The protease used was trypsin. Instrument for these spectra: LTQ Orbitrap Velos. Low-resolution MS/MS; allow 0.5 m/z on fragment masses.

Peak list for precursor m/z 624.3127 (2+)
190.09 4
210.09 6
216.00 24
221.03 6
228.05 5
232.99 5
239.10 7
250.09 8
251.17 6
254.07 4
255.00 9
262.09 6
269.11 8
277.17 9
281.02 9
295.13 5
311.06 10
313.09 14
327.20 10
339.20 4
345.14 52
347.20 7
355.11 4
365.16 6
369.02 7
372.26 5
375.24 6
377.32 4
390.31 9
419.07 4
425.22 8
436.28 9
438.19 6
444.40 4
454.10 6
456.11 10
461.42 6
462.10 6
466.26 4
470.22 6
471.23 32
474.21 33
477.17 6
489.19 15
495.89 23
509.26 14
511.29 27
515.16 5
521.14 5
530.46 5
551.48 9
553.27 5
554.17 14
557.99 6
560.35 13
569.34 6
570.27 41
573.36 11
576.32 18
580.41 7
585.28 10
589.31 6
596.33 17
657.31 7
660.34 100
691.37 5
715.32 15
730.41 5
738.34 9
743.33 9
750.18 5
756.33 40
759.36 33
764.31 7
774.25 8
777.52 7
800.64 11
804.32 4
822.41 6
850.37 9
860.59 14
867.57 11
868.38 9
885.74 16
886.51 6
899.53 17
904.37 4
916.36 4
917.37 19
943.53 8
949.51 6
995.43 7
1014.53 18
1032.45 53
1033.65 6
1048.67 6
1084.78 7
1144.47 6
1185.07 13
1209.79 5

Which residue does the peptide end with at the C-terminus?
That is lysine (K).

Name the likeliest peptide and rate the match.
NTDGTVSVEPTK (prob. 0.99)

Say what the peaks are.
y(3) 345.14
y(4) 474.21
y(5) 573.36
y(6) 660.34
y(7) 759.36
y(9) 917.37
y(10) 1032.45
b(2) 216.00
b(5) 489.19
b(8) 774.25
y(3)-18 327.20
y(4)-18 456.11
b(3)-18 313.09
b(5)-18 471.23
b(6)-18 570.27
b(7)-18 657.31
b(8)-18 756.33

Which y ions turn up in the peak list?
y3, y4, y5, y6, y7, y9 and y10.

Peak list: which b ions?
b2, b5 and b8.

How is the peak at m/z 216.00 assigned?
The ion at m/z 216.00 is b(2), corresponding to the first 2 residues (NT), charge 1+.